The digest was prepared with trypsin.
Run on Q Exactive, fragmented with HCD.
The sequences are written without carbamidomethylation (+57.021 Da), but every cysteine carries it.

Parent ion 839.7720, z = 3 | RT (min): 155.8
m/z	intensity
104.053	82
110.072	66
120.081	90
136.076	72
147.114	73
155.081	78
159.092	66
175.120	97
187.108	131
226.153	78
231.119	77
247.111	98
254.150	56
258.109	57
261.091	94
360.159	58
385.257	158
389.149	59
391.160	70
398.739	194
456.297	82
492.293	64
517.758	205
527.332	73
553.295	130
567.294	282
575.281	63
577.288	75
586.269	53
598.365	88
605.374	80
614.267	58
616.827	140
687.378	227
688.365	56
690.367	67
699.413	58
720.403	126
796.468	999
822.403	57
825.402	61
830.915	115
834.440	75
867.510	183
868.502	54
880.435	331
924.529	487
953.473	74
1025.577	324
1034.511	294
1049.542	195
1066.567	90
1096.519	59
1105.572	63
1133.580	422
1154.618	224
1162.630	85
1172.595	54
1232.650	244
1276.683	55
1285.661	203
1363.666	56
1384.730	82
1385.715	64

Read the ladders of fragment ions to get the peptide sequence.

In neutral form, the 3+ precursor at m/z 839.7720 has a mass of 2516.294 Da.

Start at 19.018 (water plus a proton) and follow the y series from the C-terminus:
y1 175.120: +156.102 = R
y3 385.257: +210.137 = a gap that may be L/I + P (this step gives no order)
y4 456.297: +71.040 = A
y5 527.332: +71.035 = A
y6 598.365: +71.033 = A
y7 699.413: +101.048 = T
y8 796.468: +97.055 = P
y9 867.510: +71.042 = A
y10 924.529: +57.019 = G
y11 1025.577: +101.048 = T
y12 1154.618: +129.041 = E
y13 1285.661: +131.043 = M
y14 1384.730: +99.069 = V
Subtract the last y ion from the whole peptide (MH+): 1132.57 = a gap that this step does not resolve

b ladder (N-terminus first), start = proton (1.007):
b ion 492.293: +491.286 = a gap that this step does not resolve
b ion 605.374: +113.081 = L/I
b ion 720.403: +115.029 = D
b ion 880.435: +160.032 = C(+57.02)
b ion 1034.511: +154.076 = a gap that may be G + P (this step gives no order)
b ion 1133.580: +99.069 = V
b ion 1232.650: +99.070 = V

Result: <gap 491.286>LDC<gap 154.076>VVMETGAPTAAA<gap 210.137>R, incomplete where a mass is shown. Any L could be I.

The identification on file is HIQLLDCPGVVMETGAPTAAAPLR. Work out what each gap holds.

491.286 = HIQL (calculated 491.286)
154.076 = PG (calculated 154.074)
210.137 = PL (calculated 210.137)
The whole peptide comes to 2516.288 Da, against 2516.294 measured.

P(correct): 99%
Interpreted peaks: imm(M) = 104.053, imm(H) = 110.072, PG internal = 155.081, y1 = 175.120, VM internal = 231.119, PGV internal = 254.150, ME internal = 261.091, VME internal = 360.159, y3 = 385.257, y8++ = 398.739, y4 = 456.297, b4 = 492.293, b9++ = 517.758, y5 = 527.332, b10++ = 567.294, y6 = 598.365, b5 = 605.374, b11++ = 616.827, y7 = 699.413, b6 = 720.403, y8 = 796.468, y9 = 867.510, b7 = 880.435, y10 = 924.529, y11 = 1025.577, b9 = 1034.511, b10 = 1133.580, y12 = 1154.618, b11 = 1232.650, y13 = 1285.661, y14 = 1384.730
Likely co-fragmented peptide: QMEQISQFLQAAER [z=2] - b3 = 389.149, y6 = 687.378, y9 = 1049.542, y10 = 1162.630